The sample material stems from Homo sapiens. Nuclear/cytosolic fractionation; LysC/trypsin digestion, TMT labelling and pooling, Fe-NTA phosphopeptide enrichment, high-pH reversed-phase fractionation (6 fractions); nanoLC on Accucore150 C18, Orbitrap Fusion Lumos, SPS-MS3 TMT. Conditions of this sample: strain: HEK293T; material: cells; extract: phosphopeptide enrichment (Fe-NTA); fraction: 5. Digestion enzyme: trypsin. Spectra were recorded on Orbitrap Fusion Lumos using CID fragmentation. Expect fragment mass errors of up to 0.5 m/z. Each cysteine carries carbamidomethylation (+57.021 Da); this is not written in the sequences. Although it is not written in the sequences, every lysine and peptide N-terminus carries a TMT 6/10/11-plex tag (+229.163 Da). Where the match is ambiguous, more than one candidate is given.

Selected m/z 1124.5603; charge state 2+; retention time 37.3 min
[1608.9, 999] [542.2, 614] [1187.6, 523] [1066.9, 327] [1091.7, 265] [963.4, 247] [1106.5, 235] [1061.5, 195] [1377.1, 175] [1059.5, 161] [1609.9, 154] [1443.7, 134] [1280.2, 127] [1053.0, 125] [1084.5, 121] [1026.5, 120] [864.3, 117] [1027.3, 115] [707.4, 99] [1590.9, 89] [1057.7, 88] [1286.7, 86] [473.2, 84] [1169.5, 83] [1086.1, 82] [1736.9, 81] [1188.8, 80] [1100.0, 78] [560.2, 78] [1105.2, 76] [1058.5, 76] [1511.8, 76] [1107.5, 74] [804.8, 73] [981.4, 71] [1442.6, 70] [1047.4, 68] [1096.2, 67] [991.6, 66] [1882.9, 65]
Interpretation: NES(ph)PPQVPVYNNSHK
Conf.: confident
Also possible: none in contention
Formula: C90[13C]8H153N24[15N]2O32P | Intensity explained: 51% | Cleavages seen: 6 of 14 | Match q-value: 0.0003 | Protein match: CASP8-associated protein 2 (CASP8AP2, Q9UKL3) | Protein positions: 873-887 | Protein's organism: Homo sapiens | Observed mass: 2247.106 Da | Order not shown by the fragments: N1-E2, P5-Q6, P8-V9, Y10-K15
Ions assigned: {"1608.9": "y12", "542.2": "b3-H3PO4", "1187.6": "y8", "963.4": "b7-H3PO4", "1061.5": "b7", "1609.9": "y12 13C", "864.3": "b6-H3PO4", "1590.9": "y12-H2O", "1286.7": "y9", "473.2": "b2", "1511.8": "y11", "804.8": "y12++", "991.6": "y6"}